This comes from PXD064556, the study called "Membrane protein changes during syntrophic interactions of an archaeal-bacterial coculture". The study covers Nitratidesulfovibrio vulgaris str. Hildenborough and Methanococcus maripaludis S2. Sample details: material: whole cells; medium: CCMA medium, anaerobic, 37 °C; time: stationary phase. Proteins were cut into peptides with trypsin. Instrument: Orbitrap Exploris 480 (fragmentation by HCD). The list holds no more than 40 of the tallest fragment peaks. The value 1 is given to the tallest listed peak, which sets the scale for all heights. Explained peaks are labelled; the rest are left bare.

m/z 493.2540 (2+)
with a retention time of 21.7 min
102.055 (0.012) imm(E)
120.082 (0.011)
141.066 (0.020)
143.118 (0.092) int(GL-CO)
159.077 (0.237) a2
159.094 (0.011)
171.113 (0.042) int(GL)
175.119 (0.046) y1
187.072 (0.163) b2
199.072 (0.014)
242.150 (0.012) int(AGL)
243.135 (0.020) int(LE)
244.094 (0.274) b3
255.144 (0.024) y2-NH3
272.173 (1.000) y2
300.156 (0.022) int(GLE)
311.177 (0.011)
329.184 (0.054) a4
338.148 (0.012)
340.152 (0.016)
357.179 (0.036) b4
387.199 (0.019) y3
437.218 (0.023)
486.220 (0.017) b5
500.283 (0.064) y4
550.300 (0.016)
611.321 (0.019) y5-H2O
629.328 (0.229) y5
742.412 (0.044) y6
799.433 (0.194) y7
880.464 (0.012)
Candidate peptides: {"DAGLELDPR": "99%"}
Mods: none
Molecular formula: C41H68N12O16
Calculated mass: 984.4876 Da
Error: +5.9 ppm
Share of listed intensity explained: 95%
Cleavages seen: 7 of 8
Protein match: Pyridine nucleotide-disulfide oxidoreductase (DVU_3212, Q726E1)
Location: 264-272
Organism: Nitratidesulfovibrio vulgaris
Residues whose order the peaks leave open: D1-A2